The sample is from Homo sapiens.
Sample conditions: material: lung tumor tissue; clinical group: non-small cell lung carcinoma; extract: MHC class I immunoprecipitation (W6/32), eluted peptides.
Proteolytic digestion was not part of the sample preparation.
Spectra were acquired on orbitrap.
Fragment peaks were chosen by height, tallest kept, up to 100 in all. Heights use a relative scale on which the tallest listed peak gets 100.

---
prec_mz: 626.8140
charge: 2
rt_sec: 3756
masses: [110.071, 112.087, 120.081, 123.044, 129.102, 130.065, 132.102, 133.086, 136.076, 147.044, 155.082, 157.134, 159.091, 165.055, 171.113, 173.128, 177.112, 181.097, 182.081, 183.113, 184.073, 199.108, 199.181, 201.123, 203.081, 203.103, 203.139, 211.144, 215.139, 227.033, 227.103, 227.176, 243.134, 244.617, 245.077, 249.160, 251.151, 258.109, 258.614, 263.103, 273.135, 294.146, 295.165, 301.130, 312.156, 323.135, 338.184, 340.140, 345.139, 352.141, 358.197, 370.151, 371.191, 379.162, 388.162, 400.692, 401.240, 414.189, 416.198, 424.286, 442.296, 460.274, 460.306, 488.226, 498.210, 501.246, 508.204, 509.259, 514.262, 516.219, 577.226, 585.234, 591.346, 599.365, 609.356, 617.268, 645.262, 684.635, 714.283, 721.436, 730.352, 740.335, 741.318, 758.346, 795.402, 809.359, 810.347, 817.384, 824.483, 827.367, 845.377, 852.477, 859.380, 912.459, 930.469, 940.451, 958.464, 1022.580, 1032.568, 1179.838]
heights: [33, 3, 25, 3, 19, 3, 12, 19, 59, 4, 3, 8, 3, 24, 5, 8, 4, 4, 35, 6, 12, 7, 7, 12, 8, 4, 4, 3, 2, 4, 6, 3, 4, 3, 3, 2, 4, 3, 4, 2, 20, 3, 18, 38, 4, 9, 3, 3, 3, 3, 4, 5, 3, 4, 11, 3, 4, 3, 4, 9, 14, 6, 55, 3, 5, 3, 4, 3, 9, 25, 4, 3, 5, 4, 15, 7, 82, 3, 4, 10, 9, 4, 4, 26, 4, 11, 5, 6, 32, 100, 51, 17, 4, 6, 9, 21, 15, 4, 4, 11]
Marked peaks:
ion	m/z
y1 +Y	182.081
y2 +L	295.165
b2 +HY	301.130
b3 +S	388.162
b4 +Q	516.219
b5 +E	645.262
b5++	323.135
b6 +L	758.346
b7 +S	845.377
b8 +L	958.464
b3-H2O	370.151
b4-H2O	498.210
b6-H2O	740.335
b6-NH3	741.318
b7-H2O	827.367
b7-H2O++	414.189
b8-H2O	940.451
a2	273.135
a4	488.226
a5	617.268
a6	730.352
a7	817.384
a8	930.469
internal LS-CO	173.128
internal LS-H2O	183.113
internal LL-CO	199.181
internal LS	201.123
internal EL-CO	215.139
internal LL	227.176
internal EL	243.134
internal QE	258.109
internal SQE	345.139
internal QEL	371.191
internal YSQ	379.162
internal YSQE	508.204
Imm-H	110.071
Imm-Y	136.076
Candidate: HYSQELSLLY
Posterior probability: 99%
PTMs: none | Chemical formula: C58H85N13O18 | Precursor mass error: -0.1 ppm | Matched intensity: 58% | Protein: DNA-dependent protein kinase catalytic subunit (PRKDC, P78527) | Protein positions: 3081-3090